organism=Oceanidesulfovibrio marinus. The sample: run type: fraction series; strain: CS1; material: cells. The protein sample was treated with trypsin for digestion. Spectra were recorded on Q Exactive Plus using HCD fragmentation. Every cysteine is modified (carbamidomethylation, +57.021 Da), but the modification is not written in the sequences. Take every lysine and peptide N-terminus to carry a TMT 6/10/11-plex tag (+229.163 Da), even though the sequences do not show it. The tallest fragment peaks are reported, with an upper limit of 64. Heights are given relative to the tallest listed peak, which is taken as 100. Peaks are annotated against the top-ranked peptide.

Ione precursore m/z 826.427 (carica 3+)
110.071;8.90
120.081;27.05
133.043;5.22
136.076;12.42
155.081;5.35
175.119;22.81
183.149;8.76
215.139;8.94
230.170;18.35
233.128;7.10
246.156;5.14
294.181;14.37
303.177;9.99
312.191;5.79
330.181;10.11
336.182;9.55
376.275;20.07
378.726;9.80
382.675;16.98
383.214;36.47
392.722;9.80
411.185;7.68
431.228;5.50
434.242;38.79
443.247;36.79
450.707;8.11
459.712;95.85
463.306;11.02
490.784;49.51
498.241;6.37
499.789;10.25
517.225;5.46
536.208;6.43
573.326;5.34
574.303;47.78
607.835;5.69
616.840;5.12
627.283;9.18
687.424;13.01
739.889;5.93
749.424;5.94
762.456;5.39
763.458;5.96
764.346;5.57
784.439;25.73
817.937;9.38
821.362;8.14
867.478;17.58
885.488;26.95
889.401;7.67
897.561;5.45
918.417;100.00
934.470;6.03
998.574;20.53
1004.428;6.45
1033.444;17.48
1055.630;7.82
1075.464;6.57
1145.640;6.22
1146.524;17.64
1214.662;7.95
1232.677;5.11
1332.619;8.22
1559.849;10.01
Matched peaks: [(175.119, "y1"), (246.156, "y2"), (383.214, "y3"), (498.241, "y4"), (627.283, "y5"), (764.346, "y6"), (382.675, "y6++"), (821.362, "y7"), (411.185, "y7++"), (918.417, "y8"), (459.712, "y8++"), (1033.444, "y9"), (517.225, "y9++"), (1146.524, "y10"), (1332.619, "y12"), (574.303, "b3"), (784.439, "b5"), (885.488, "b6"), (998.574, "b7"), (1145.640, "b8"), (1232.677, "b9"), (1559.849, "b12"), (450.707, "y8-H2O++"), (867.478, "b6-H2O"), (1214.662, "b9-H2O"), (155.081, "int PG"), (215.139, "int IT"), (294.181, "int PIT-H2O"), (312.191, "int PIT"), (536.208, "int PGHED"), (110.071, "immonium H"), (120.081, "immonium F"), (230.170, "tag ion")]
Best hit: ESQPITLFSVLDPGHEDHAR
Confidence in the match: firm
Mods: only the fixed ones
Monoisotopic mass: 2476.2549 Da
Explained intensity: 64%
Cleavages seen: 16 of 19
Measured neutral mass: 2476.259 Da
Order not shown by the fragments: E1-Q3, P4-I5